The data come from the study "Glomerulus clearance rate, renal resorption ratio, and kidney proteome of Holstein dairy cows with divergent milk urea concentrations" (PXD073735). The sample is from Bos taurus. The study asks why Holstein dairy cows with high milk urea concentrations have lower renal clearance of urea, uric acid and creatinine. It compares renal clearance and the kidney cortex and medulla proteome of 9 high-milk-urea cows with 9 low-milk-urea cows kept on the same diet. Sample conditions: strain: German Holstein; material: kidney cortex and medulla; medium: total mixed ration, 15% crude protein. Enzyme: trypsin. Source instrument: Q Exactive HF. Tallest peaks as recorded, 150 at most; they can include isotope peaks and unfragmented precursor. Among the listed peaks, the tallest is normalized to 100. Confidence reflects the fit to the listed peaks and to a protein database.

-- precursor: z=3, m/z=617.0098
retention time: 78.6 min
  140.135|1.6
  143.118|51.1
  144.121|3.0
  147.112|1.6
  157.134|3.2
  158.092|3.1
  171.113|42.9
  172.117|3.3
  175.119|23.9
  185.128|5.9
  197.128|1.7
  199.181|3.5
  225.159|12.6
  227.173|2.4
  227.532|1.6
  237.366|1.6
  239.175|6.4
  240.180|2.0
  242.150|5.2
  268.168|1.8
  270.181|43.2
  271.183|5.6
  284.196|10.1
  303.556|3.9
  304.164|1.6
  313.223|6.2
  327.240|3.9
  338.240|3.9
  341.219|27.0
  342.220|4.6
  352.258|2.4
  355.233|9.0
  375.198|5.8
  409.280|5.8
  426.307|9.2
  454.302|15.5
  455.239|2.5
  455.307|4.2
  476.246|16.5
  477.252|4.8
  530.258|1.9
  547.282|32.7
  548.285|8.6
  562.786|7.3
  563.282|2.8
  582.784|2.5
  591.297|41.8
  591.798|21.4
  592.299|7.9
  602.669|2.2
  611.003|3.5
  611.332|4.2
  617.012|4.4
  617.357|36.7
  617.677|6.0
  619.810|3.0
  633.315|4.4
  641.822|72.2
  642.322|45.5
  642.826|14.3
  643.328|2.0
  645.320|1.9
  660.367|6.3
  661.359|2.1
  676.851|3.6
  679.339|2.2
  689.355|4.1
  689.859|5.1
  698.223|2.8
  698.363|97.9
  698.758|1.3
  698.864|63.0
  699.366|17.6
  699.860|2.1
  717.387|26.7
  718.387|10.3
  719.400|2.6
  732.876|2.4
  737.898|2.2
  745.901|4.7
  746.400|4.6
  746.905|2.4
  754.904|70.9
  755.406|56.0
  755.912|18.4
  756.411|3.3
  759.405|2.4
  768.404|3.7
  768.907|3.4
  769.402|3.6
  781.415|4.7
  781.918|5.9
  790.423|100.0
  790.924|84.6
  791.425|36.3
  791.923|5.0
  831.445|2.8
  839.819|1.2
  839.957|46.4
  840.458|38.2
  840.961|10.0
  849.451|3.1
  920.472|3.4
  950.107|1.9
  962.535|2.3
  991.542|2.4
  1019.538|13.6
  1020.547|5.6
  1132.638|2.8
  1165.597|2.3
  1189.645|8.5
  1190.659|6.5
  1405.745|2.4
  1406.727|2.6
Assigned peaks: nothing assigned
Best candidate: no confident match
Neutral mass: 1848.008 Da